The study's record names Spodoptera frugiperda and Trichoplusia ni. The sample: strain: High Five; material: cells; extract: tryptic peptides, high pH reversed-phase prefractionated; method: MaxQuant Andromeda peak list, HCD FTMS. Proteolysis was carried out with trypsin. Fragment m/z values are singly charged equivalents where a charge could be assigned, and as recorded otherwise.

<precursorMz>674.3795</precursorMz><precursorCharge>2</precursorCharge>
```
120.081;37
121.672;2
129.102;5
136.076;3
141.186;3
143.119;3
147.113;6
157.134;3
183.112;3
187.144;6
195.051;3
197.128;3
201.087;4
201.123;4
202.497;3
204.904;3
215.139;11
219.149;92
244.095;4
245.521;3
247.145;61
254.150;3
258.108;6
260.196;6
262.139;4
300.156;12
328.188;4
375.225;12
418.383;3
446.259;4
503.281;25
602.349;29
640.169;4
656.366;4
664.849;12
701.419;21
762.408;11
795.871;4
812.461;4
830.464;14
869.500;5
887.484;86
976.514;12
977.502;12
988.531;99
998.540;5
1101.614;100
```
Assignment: FVLTGEVVGGELK
Estimated confidence: 0.99
Mods: none
Calculated monoisotopic mass: 1346.7446 Da
Matched intensity: 82%
Bonds covered: 10 of 12
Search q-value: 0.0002
Protein match: 8-oxo-dGDP phosphatase NUDT18 (LOC113498300, A0A7E5W0C6)
Neutral mass: 1346.744 Da
Peaks accounted for:
  120.081 imm F
  129.102 y1-H2O
  147.113 y1
  187.144 LT-CO internal
  197.128 LT-H2O internal
  215.139 LT internal
  219.149 a2
  247.145 b2
  260.196 y2
  300.156 GEL internal
  328.188 EVV internal
  446.259 y4
  503.281 y5
  602.349 y6
  701.419 y7
  812.461 y8-H2O
  830.464 y8
  887.484 y9
  988.531 y10
  1101.614 y11